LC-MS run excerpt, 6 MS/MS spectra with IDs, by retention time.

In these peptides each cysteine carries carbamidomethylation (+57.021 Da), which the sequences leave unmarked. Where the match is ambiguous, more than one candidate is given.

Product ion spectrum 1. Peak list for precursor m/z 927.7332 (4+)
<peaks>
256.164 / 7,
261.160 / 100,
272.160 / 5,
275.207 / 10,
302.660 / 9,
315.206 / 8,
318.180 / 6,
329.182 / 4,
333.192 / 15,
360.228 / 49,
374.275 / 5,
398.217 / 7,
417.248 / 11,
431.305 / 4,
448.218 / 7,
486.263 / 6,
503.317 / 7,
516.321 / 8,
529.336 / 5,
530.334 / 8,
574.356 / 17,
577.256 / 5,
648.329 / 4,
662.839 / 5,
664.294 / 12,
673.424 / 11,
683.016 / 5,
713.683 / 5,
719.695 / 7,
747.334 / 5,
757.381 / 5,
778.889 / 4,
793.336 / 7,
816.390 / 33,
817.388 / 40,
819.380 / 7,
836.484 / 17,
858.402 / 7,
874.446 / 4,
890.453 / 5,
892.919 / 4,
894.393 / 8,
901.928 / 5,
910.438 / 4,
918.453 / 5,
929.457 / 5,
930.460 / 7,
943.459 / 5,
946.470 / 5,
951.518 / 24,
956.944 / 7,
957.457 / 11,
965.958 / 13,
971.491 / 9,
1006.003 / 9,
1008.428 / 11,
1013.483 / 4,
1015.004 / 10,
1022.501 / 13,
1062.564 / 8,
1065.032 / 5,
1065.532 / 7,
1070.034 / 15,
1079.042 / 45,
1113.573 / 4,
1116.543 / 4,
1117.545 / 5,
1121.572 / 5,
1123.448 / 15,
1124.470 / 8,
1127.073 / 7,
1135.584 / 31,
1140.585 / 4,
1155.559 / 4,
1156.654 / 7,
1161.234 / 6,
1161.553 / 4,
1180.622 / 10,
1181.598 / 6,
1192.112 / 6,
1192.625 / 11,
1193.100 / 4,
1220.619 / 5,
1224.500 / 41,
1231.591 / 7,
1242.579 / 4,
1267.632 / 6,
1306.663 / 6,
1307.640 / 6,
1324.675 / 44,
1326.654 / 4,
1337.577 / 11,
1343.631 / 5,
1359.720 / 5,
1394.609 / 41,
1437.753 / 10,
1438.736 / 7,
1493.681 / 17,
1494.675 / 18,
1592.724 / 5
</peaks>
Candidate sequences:
#1 LIGTASTTKHENLHQFYSQLIGSTQDYVAEVKK at M+1 [strong]
Fragment matches:
internal IGT: 272.160
y(2): 275.207
internal SQL: 329.182
y(3): 374.275
y(4): 503.317
y(5): 574.356
y(12)++: 662.839
y(6): 673.424
b(19)+++: 719.695
b(20)+++: 757.381
y(7): 836.484
y(8): 951.518
b(17)++: 971.491
b(18)-H2O++: 1006.003
b(18)++: 1015.004
y(9)-NH3: 1062.564
b(19)-H2O++: 1070.034
b(19)++: 1079.042
b(20)-NH3++: 1127.073
b(20)++: 1135.584
y(10): 1180.622
b(21)++: 1192.112
b(22)++: 1220.619
y(11): 1267.632
y(12)-H2O: 1306.663
y(12)-NH3: 1307.640
y(12): 1324.675
y(13): 1437.753

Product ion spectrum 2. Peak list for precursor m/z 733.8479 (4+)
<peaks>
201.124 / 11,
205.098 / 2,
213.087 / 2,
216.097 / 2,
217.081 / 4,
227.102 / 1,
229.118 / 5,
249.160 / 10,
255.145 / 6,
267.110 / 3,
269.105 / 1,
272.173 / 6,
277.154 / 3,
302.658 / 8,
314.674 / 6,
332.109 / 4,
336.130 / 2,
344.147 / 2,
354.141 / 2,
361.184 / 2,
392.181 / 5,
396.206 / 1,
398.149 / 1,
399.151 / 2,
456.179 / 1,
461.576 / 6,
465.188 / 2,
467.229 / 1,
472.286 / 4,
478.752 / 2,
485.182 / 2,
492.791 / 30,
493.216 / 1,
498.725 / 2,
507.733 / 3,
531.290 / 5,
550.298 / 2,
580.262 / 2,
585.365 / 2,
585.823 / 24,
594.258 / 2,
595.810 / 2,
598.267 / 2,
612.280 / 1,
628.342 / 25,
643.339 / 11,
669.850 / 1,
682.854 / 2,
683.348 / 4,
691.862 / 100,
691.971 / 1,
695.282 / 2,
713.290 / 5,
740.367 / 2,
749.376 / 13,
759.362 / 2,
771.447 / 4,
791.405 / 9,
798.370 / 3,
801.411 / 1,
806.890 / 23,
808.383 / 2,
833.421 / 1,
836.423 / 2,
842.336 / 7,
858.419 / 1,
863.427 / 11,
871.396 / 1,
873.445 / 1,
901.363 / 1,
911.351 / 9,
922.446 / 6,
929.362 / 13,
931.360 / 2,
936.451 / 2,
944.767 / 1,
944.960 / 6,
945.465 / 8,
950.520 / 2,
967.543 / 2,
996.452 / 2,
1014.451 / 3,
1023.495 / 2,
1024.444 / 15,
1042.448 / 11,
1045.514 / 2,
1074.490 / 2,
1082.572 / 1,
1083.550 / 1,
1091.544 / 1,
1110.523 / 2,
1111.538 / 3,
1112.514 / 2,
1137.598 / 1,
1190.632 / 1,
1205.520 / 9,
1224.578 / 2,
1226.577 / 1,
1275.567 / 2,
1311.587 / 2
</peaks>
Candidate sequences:
#1 TDDIMHESIYIDDPDADGRWITVPR at M+2 [very strong]
Fragment matches:
internal SI: 201.124
internal DP: 213.087
b(2): 217.081
internal DI: 229.118
internal IY-CO: 249.160
y(2)-NH3: 255.145
internal HE: 267.110
internal MH: 269.105
y(2): 272.173
internal IY: 277.154
b(3): 332.109
internal HES-H2O: 336.130
internal DDI: 344.147
internal HES: 354.141
internal YID: 392.181
internal MHE: 398.149
internal DPDA: 399.151
b(8)-H2O++: 456.179
y(12)+++: 461.576
b(8)++: 465.188
y(4): 472.286
internal MHES: 485.182
y(8)++: 492.791
y(9)++: 550.298
y(5): 585.365
y(10)++: 585.823
b(10)-H2O++: 594.258
y(11)++: 643.339
y(12)-H2O++: 682.854
y(12)-NH3++: 683.348
y(12)++: 691.862
b(6)-H2O: 695.282
b(6): 713.290
y(13)-H2O++: 740.367
y(13)++: 749.376
y(6): 771.447
y(14)-NH3++: 798.370
y(14)++: 806.890
b(7): 842.336
y(15)++: 863.427
b(8)-H2O: 911.351
b(8): 929.362
y(16)-NH3++: 936.451
y(16)++: 944.960
y(16)++ 13C: 945.465
y(8)-NH3: 967.543
a(9): 1014.451
b(9)-H2O: 1024.444
b(9): 1042.448
y(9)-NH3: 1082.572
b(10): 1205.520

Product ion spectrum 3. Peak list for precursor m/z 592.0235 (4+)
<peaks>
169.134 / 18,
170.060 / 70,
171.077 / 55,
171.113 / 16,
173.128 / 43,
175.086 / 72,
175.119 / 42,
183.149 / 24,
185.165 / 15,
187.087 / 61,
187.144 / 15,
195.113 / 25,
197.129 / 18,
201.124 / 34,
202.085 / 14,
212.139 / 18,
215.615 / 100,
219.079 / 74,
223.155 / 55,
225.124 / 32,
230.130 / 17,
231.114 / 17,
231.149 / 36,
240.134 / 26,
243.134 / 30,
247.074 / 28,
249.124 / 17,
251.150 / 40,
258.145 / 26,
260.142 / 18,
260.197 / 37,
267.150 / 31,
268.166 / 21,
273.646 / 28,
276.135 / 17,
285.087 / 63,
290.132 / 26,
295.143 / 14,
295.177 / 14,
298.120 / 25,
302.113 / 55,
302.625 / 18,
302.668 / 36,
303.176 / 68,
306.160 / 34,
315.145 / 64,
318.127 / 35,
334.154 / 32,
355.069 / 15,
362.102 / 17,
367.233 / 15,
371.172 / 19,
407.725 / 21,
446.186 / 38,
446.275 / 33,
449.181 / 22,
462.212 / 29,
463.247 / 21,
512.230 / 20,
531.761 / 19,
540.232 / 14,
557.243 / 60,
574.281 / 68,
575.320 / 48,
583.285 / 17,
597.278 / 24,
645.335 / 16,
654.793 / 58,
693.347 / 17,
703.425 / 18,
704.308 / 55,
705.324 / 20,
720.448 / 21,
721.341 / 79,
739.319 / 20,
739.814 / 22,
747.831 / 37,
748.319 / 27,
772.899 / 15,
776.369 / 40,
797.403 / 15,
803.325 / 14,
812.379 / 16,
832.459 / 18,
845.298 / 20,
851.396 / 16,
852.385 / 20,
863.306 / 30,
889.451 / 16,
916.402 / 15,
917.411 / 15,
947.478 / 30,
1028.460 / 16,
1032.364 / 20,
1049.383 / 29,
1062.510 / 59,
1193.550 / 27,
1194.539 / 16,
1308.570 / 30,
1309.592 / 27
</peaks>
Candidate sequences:
#1 KMWQFFWDMDDEKEWIK at M+3 [very strong]
Fragment matches:
b(2): 260.142
y(2): 260.197
internal DMD: 362.102
y(6)-H2O++: 407.725
internal MWQ: 446.186
y(3): 446.275
internal FWD: 449.181
internal WQF: 462.212
y(8)++: 531.761
b(4): 574.281
y(4): 575.320
y(9)++: 597.278
y(10)++: 654.793
y(5): 703.425
b(5): 721.341
b(16)+++: 739.319
y(11)++: 747.831
y(6): 832.459
b(6)-NH3: 851.396
y(7): 947.478
y(8): 1062.510
y(9): 1193.550
y(10): 1308.570

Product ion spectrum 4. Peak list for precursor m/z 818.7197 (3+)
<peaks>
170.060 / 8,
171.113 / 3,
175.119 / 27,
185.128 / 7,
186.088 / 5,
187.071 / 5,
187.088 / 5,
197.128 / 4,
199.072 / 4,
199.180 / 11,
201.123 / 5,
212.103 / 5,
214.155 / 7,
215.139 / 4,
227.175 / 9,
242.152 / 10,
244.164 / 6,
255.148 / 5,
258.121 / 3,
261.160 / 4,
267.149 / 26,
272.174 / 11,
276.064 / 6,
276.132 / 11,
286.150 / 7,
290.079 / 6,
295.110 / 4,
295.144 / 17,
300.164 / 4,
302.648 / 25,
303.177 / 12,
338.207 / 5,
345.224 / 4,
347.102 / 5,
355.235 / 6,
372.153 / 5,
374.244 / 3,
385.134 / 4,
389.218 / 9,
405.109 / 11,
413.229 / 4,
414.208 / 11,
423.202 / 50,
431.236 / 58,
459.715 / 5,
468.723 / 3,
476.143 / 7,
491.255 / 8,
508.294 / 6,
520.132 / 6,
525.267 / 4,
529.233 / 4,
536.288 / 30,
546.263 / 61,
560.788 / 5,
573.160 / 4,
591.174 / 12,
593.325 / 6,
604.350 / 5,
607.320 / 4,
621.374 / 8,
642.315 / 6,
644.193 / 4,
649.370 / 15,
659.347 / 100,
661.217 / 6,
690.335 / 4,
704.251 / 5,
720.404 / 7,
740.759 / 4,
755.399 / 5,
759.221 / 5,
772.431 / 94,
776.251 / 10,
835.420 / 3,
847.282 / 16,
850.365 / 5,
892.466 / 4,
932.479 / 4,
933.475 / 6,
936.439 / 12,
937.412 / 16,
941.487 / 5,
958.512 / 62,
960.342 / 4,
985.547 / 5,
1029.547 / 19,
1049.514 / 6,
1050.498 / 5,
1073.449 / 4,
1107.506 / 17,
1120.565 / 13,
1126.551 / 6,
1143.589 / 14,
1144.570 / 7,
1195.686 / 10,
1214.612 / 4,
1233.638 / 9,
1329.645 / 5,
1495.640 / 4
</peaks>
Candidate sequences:
#1 FFQLIADCEDANAWLLDQQR at M+1 [strong]
Fragment matches:
y(1): 175.119
internal IA: 185.128
internal AN: 186.088
internal AD: 187.071
internal LI-CO: 199.180
internal QL-CO: 214.155
internal LI: 227.175
internal QL: 242.152
a(2): 267.149
internal DC: 276.064
internal FQ: 276.132
y(2)-NH3: 286.150
internal CE: 290.079
b(2): 295.144
y(2): 303.177
internal ADC: 347.102
internal QLI: 355.235
internal DQQ: 372.153
internal FQL: 389.218
internal DCE: 405.109
y(3)-H2O: 413.229
y(3)-NH3: 414.208
b(3): 423.202
y(3): 431.236
internal ADCE: 476.143
a(4): 508.294
internal DCED: 520.132
y(4)-NH3: 529.233
b(4): 536.288
y(4): 546.263
a(5): 621.374
y(5)-NH3: 642.315
b(5): 649.370
y(5): 659.347
b(6): 720.404
y(6)-NH3: 755.399
y(6): 772.431
y(7)-NH3: 941.487
y(7): 958.512
y(8): 1029.547
y(9): 1143.589
y(11): 1329.645
b(13): 1495.640

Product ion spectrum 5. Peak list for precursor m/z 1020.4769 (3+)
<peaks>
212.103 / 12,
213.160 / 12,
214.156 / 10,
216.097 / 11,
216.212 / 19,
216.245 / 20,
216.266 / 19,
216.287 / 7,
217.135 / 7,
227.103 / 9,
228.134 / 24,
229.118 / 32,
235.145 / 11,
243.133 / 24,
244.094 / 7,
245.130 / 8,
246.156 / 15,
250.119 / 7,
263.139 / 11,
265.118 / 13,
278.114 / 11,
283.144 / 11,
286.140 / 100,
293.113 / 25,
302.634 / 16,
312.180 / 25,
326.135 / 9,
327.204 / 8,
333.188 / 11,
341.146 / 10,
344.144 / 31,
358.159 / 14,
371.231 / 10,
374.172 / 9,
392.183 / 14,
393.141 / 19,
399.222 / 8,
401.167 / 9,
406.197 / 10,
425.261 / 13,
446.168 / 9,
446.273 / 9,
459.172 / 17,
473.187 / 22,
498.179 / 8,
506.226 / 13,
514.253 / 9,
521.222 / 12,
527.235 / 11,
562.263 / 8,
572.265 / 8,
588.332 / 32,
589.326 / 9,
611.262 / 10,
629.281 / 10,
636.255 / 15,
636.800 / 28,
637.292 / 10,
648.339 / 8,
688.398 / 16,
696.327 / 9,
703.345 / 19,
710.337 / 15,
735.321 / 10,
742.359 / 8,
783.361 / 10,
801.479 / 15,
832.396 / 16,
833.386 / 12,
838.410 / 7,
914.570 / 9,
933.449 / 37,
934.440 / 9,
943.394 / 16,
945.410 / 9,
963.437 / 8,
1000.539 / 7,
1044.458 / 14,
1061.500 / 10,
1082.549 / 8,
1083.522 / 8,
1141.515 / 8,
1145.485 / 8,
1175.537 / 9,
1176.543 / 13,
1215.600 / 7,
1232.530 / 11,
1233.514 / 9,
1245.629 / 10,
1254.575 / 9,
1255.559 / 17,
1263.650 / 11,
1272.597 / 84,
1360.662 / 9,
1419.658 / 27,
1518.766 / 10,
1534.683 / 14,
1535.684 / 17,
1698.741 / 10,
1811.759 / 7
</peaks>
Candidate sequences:
#1 GLDIDDIEYVINYDFPNQTEDYIHR at M+2 [strong]
#2 GLDIDDIEYVIN(deam)YDFPNQTEDYIHR at M+1 [very weak]
Deamidation and a 13C precursor both add about 1 Da.
Fragment matches under the best match:
b(3): 286.140
y(2): 312.180
internal VIN: 327.204
internal DID: 344.144
internal DIE: 358.159
a(4): 371.231
internal EYV-H2O: 374.172
internal EYV: 392.183
internal NYD: 393.141
b(4): 399.222
internal IEY: 406.197
y(3): 425.261
internal DIDD: 459.172
internal DDIE: 473.187
internal INYD: 506.226
b(5): 514.253
internal DIEY: 521.222
y(4): 588.332
b(6)-H2O: 611.262
b(6): 629.281
y(10)++: 636.800
y(5): 703.345
y(11)++: 710.337
b(7): 742.359
y(6): 832.396
y(7): 933.449
y(8)-NH3: 1044.458
y(8): 1061.500
y(9): 1175.537
y(9) 13C: 1176.543
y(10)-H2O: 1254.575
y(10)-NH3: 1255.559
y(10): 1272.597
b(12): 1360.662
y(11): 1419.658
y(12): 1534.683
y(12) 13C: 1535.684

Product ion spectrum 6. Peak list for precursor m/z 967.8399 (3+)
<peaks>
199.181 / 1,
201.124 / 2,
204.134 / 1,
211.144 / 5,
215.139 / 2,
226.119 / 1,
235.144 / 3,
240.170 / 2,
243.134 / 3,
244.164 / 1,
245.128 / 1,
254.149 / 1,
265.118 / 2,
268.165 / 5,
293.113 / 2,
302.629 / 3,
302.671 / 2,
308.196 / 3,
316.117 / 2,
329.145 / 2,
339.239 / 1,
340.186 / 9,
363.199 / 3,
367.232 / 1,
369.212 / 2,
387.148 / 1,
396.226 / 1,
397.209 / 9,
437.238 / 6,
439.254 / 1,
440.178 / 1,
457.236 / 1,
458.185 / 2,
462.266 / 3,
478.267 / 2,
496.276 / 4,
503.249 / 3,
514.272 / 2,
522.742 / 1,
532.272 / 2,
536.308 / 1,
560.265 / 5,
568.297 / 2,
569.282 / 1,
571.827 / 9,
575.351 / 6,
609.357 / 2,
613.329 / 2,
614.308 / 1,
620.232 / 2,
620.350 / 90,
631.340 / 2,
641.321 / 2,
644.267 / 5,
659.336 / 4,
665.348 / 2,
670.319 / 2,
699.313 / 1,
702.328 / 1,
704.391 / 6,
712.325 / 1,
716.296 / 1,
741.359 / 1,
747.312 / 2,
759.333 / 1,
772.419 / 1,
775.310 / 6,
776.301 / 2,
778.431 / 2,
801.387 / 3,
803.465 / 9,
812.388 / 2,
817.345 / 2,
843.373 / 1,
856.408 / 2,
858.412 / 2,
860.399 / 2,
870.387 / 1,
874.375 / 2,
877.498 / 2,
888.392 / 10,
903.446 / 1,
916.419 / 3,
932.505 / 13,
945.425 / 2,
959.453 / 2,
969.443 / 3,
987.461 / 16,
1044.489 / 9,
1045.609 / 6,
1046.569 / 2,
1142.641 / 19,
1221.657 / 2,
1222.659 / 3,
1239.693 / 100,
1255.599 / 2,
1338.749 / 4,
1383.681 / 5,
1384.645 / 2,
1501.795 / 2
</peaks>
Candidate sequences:
#1 AAGEEWMLVGP(ox)LEYVPPIEVEIVSTR at M+1 [strong]
Fragment matches:
internal PI: 211.144
internal LE-CO: 215.139
internal LE: 243.134
internal EY-CO: 265.118
internal EY: 293.113
internal PPI: 308.196
b(4): 329.145
internal PIE: 340.186
y(3): 363.199
internal AGEE: 387.148
internal PPIE: 437.238
internal PIEV: 439.254
b(5)-H2O: 440.178
b(5): 458.185
y(4): 462.266
internal PPIEV: 536.308
internal PIEVE: 568.297
y(10)++: 571.827
y(5): 575.351
y(11)++: 620.350
b(6): 644.267
internal PPIEVE: 665.348
y(6): 704.391
a(7): 747.312
b(7): 775.310
y(7): 803.465
a(8): 860.399
b(8)-H2O: 870.387
b(8): 888.392
y(8): 932.505
b(9)-H2O: 969.443
b(9): 987.461
b(10): 1044.489
y(10): 1142.641
y(11)-NH3: 1222.659
y(11): 1239.693
y(12): 1338.749

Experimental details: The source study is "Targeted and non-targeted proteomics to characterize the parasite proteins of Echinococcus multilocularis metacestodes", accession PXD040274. The sample comes from Echinococcus multilocularis. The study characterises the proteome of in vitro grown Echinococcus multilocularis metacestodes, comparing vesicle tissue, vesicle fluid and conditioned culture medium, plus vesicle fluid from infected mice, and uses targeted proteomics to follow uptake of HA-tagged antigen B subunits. Digested with trypsin. Ions fragmented via HCD.